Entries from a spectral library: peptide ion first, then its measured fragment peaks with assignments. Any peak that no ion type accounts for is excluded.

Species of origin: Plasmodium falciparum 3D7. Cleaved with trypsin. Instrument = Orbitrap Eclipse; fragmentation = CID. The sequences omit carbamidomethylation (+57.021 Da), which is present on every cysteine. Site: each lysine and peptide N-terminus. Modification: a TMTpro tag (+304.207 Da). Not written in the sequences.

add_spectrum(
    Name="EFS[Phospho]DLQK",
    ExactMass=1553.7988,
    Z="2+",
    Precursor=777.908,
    msms={
    305.21: (10, "cleaved tag"),
    406.26: (9, "a1"),
    434.26: (50, "b1"),
    451.32: (53, "y1"),
    562.35: (9, "y2-NH3"),
    579.38: (20, "y2"),
    581.33: (18, "b2"),
    650.35: (22, "b3-H3PO4"),
    692.46: (100, "y3"),
    765.38: (56, "b4-H3PO4"),
    807.49: (14, "y4"),
    863.35: (24, "b4"),
    876.51: (15, "y5-H3PO4"),
    878.46: (7, "b5-H3PO4"),
    976.43: (8, "b5"),
    1006.52: (11, "b6-H3PO4"),
    1023.58: (18, "y6-H3PO4"),
    1104.49: (9, "b6")
}
)
P(correct): 99%

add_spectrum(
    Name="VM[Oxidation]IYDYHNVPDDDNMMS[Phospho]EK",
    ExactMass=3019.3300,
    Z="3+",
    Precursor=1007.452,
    msms={
    451.32: (51, "y1"),
    580.36: (19, "y2"),
    621.81: (14, "b7++"),
    622.31: (16, "b7++ isotope"),
    649.38: (16, "y3-H3PO4"),
    678.83: (57, "b8++"),
    679.33: (65, "b8++ isotope"),
    728.36: (59, "b9++"),
    728.87: (100, "b9++ isotope"),
    734.32: (11, "y10-H3PO4++"),
    780.42: (16, "y4-H3PO4"),
    878.49: (24, "b5-CH4SO"),
    891.91: (12, "b12++"),
    892.42: (22, "b12++ isotope"),
    942.49: (55, "b5"),
    949.43: (14, "b13++"),
    949.93: (27, "b13++ isotope"),
    1025.50: (19, "y6-H3PO4"),
    1105.54: (28, "b6"),
    1123.47: (26, "y6"),
    1140.53: (16, "y7-H3PO4"),
    1455.72: (12, "b9"),
    1456.72: (14, "b9 isotope"),
    1457.72: (14, "b9 2nd isotope"),
    1467.63: (53, "y10-H3PO4"),
    1468.64: (68, "y10-H3PO4 isotope"),
    1565.61: (16, "y10")
}
)
P(correct): 99%

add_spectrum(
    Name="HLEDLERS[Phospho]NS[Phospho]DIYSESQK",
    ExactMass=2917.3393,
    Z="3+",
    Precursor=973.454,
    msms={
    442.27: (20, "b1"),
    451.32: (41, "y1"),
    599.33: (40, "b7++"),
    633.84: (24, "b8-H3PO4++"),
    666.41: (59, "y3"),
    684.40: (23, "b3"),
    774.37: (20, "b10-H3PO4++"),
    795.45: (21, "y4"),
    799.43: (100, "b4"),
    831.88: (56, "b11-H3PO4++"),
    832.38: (92, "b11-H3PO4++ isotope"),
    864.47: (18, "y5-H2O"),
    880.87: (34, "b11++"),
    881.37: (45, "b11++ isotope"),
    882.49: (86, "y5"),
    888.42: (39, "b12-H3PO4++"),
    888.92: (63, "b12-H3PO4++ isotope"),
    890.41: (30, "y12-H3PO4++"),
    1011.48: (22, "y14-H3PO4++"),
    1027.54: (16, "y6-H2O"),
    1041.55: (40, "b6"),
    1045.55: (65, "y6"),
    1158.63: (83, "y7"),
    1226.01: (15, "b17-NH3++")
}
)
P(correct): 99%

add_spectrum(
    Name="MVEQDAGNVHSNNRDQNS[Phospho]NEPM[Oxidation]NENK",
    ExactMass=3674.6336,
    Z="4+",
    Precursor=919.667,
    msms={
    451.32: (28, "y1"),
    494.77: (20, "y6-CH4SO++"),
    526.77: (95, "y6++"),
    535.32: (15, "b2"),
    565.36: (56, "y2"),
    664.37: (19, "b3"),
    676.40: (14, "y3-H2O"),
    693.34: (29, "b10++"),
    694.41: (30, "y3"),
    792.43: (12, "b4"),
    808.45: (43, "y4"),
    903.66: (18, "precursor-CH4SO++++"),
    907.45: (86, "b5"),
    986.47: (40, "b15++"),
    988.54: (23, "y6-CH4SO"),
    1035.52: (17, "b7"),
    1050.50: (13, "b16++"),
    1052.54: (75, "y6"),
    1097.00: (19, "y16-H3PO4++"),
    1107.52: (13, "b17++"),
    1108.02: (19, "b17++ isotope"),
    1145.99: (13, "y16++"),
    1149.55: (21, "b8"),
    1165.53: (19, "y17-H3PO4++"),
    1248.62: (30, "b9"),
    1263.57: (55, "b20-H3PO4++"),
    1264.07: (100, "b20-H3PO4++ isotope"),
    1312.56: (33, "b20++"),
    1313.06: (68, "b20++ isotope")
}
)
P(correct): 99%

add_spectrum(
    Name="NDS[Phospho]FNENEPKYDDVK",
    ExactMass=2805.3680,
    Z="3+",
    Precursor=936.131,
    msms={
    451.32: (33, "y1"),
    534.28: (41, "b2"),
    550.39: (63, "y2"),
    603.31: (22, "b3-H3PO4"),
    665.42: (47, "y3"),
    736.93: (100, "y7++"),
    750.38: (10, "b4-H3PO4"),
    780.44: (16, "y4"),
    792.45: (11, "y8-H2O++"),
    792.95: (13, "y8-H2O++ isotope"),
    801.45: (10, "y8++"),
    801.96: (13, "y8++ isotope"),
    858.48: (18, "y9++"),
    858.98: (21, "y9++ isotope"),
    883.45: (13, "b10-H3PO4++"),
    943.50: (9, "y5"),
    993.46: (9, "b6-H3PO4"),
    1022.50: (18, "b12-H3PO4++"),
    1023.00: (43, "b12-H3PO4++ isotope"),
    1053.55: (13, "y12++"),
    1071.50: (23, "b12++"),
    1071.99: (45, "b12++ isotope"),
    1080.02: (22, "b13-H3PO4++"),
    1088.07: (8, "y13-H3PO4++"),
    1091.44: (11, "b6"),
    1107.51: (10, "b7-H3PO4"),
    1129.01: (15, "b13++"),
    1129.51: (36, "b13++ isotope"),
    1137.06: (13, "y13++"),
    1137.56: (26, "y13++ isotope"),
    1236.55: (38, "b8-H3PO4"),
    1334.52: (27, "b8"),
    1472.86: (12, "y7"),
    1473.86: (14, "y7 isotope")
}
)
P(correct): 99%

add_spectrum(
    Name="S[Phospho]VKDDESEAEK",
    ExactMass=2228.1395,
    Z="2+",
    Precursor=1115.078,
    msms={
    451.32: (56, "y1"),
    580.36: (20, "y2"),
    651.40: (43, "y3"),
    780.44: (11, "y4"),
    867.48: (39, "y5"),
    905.61: (17, "b3-H3PO4"),
    978.51: (39, "y6-H2O"),
    979.51: (41, "y6-H2O isotope"),
    996.52: (79, "y6"),
    997.52: (93, "y6 isotope"),
    1020.64: (100, "b4-H3PO4"),
    1093.54: (19, "y7-H2O"),
    1094.54: (21, "y7-H2O isotope"),
    1111.55: (35, "y7"),
    1135.66: (79, "b5-H3PO4"),
    1136.67: (83, "b5-H3PO4 isotope"),
    1226.57: (17, "y8"),
    1233.64: (19, "b5"),
    1234.64: (20, "b5 isotope"),
    1264.71: (20, "b6-H3PO4"),
    1265.71: (29, "b6-H3PO4 isotope"),
    1480.78: (22, "b8-H3PO4"),
    1551.82: (11, "b9-H3PO4"),
    1680.86: (22, "b10-H3PO4")
}
)
P(correct): 99%